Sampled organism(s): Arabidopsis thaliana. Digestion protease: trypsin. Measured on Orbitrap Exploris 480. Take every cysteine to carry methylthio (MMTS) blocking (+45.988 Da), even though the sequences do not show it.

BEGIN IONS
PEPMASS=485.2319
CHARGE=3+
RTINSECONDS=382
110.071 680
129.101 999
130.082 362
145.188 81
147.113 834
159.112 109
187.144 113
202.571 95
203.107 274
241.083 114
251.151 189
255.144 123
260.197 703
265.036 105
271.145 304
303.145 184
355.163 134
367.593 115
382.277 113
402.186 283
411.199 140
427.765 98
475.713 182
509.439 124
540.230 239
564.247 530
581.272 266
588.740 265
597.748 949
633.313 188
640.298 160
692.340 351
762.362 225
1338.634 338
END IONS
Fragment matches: 147.113 [y1]; 260.197 [y2]; 633.313 [y5]; 762.362 [y6]; 564.247 [b4]; 692.340 [b5]; 411.199 [b6(2+)]; 475.713 [b7(2+)]; 540.230 [b8(2+)]; 597.748 [b9(2+)]; 129.101 [y1-18]; 303.145 [b2-17]; 402.186 [b6-18(2+)]; 588.740 [b9-18(2+)]
Peptide call: YREDKEEEDIK
Match probability: 0.99
Precursor error: +0.4 ppm
Intensity explained: 61%
Bonds covered: 7 of 10
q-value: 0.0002
Precursor neutral mass: 1452.674 Da
Order not fixed by the main ion series: Y1-D4